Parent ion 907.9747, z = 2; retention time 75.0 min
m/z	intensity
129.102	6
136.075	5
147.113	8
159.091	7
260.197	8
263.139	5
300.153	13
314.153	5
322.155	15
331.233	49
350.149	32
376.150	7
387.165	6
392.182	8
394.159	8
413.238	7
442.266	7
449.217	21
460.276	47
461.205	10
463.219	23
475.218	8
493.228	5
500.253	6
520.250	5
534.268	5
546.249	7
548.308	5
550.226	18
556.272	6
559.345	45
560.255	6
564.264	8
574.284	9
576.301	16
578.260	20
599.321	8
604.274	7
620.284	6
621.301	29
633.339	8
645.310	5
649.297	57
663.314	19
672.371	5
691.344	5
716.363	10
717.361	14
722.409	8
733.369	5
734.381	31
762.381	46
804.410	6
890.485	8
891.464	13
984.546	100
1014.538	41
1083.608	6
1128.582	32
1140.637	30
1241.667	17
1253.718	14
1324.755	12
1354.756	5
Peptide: MTVELINPIAIEQGMR (highly likely, 90%)
Mods: none
Formula: C78H135N21O24S2
Calculated mass: 1813.9430 Da
Precursor mass error: -4.5 ppm
Matched intensity: 14%
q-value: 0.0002
Source protein: Elongation factor Tu (tuf, P74227)
Taxon: Synechocystis sp.
Residues the ladder does not order: M1-E4, P8-I9, E12-R16
Peak identities:
620.284: y(5)
733.369: y(6)
804.410: y(7)
1014.538: y(9)
1128.582: y(10)
1241.667: y(11)
1354.756: y(12)
461.205: b(4)
574.284: b(5)
314.153: b(3)-18
556.272: b(5)-18

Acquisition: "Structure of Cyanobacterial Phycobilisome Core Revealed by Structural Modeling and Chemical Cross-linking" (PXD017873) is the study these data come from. Organism(s): Synechocystis sp. PCC 6803 substr. GT-S. enzyme=trypsin. The instrument in this experiment was Q Exactive HF.